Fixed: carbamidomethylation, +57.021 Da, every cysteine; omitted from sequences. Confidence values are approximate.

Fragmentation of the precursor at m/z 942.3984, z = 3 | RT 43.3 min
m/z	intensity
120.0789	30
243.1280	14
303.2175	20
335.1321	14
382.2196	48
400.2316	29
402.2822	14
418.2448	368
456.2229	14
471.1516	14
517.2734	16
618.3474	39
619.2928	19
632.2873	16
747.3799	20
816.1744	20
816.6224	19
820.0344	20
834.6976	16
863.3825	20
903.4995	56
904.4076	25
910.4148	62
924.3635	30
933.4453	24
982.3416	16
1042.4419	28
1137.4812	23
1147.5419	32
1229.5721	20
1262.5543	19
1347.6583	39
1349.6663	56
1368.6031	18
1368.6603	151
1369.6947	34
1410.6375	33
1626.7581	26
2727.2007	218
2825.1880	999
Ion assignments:
y2 +RK: 303.2175
y3 +V: 402.2822
y5 +SE: 618.3474
y8 +GVE: 903.4995
y10 +DE: 1147.5419
y22^2: 1229.5721
y22^3: 820.0344
b9: 982.3416
b11-H3PO4: 1042.4419
prec: 2825.1880
Imm-F: 120.0789
Best candidate: S(+79.97)AEGKDQADSAFEFDDEGVESEVRK (confidence 0.85)
Chemical formula: C114H174N31O51P; Monoisotopic mass: 2824.1713 Da; Mass error: +0.7 ppm; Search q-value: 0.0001

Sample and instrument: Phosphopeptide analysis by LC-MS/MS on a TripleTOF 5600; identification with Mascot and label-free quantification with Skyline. Recorded for this sample: organism: Physcomitrella patens. Digestion: trypsin. Instrument of acquisition: TripleTOF 5600.